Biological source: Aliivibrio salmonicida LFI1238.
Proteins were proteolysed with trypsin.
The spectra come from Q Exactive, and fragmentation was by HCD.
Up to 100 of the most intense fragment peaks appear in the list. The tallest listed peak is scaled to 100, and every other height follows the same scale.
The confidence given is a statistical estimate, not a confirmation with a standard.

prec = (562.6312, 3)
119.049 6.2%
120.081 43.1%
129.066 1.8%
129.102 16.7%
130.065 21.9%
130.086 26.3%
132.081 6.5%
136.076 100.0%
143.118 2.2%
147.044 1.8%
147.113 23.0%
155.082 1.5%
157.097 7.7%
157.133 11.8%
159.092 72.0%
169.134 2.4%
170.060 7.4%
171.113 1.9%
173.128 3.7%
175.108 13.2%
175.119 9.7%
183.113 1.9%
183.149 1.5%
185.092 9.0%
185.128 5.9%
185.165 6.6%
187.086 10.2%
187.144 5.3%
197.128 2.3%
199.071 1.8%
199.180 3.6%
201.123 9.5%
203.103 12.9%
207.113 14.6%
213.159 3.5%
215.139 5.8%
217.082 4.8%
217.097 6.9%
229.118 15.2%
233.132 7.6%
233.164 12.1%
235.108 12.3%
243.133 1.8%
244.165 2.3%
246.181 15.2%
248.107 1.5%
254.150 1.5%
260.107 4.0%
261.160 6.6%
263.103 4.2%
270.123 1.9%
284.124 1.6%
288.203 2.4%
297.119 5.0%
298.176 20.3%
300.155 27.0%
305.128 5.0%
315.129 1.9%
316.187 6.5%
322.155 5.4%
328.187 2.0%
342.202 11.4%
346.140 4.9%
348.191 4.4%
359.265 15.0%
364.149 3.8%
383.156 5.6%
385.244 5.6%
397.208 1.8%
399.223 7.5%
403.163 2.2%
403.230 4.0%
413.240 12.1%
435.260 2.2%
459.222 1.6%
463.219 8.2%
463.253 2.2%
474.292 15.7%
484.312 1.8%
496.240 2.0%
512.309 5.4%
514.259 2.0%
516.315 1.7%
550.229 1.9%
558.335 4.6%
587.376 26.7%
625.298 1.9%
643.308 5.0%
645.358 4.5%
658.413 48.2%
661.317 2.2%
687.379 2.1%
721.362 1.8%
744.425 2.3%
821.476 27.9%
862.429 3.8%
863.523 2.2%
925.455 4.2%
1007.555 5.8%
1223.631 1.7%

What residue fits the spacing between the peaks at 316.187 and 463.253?
Gap of 147.066 observed, consistent with residue mass 147.068 for phenylalanine (F).

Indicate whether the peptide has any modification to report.
No modification to report.

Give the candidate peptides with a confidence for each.
TTIFSEWYALDLVK
ID confidence: 0.99

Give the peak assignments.
* 120.08 = imm F
* 129.10 = y1-H2O
* 130.09 = y1-NH3
* 136.08 = imm Y
* 147.11 = y1
* 157.13 = int(AL-CO)
* 159.09 = imm W
* 175.11 = a2
* 185.09 = b2-H2O
* 185.13 = int(AL)
* 185.17 = int(LV-CO)
* 187.14 = int(TI-CO)
* 197.13 = int(TI-H2O)
* 199.07 = int(SE-H2O)
* 201.12 = int(LD-CO)
* 203.10 = b2
* 207.11 = int(FS-CO)
* 213.16 = int(LV)
* 215.14 = int(TI)
* 217.08 = int(SE)
* 217.10 = int(FS-H2O)
* 229.12 = int(LD)
* 233.16 = int(IF-CO)
* 235.11 = int(FS)
* 246.18 = y2
* 261.16 = int(IF)
* 298.18 = b3-H2O
* 300.16 = int(ALD)
* 316.19 = b3
* 328.19 = int(DLV)
* 342.20 = int(LDL)
* 346.14 = int(FSE-H2O)
* 348.19 = int(IFS)
* 359.27 = y3
* 364.15 = int(FSE)
* 403.16 = int(SEW)
* 413.24 = int(ALDL)
* 435.26 = a4
* 463.22 = int(YALD)
* 463.25 = b4
* 474.29 = y4
* 550.23 = int(FSEW)
* 587.38 = y5
* 658.41 = y6
* 661.32 = b6-H2O
* 821.48 = y7
* 1007.56 = y8
* 1223.63 = y10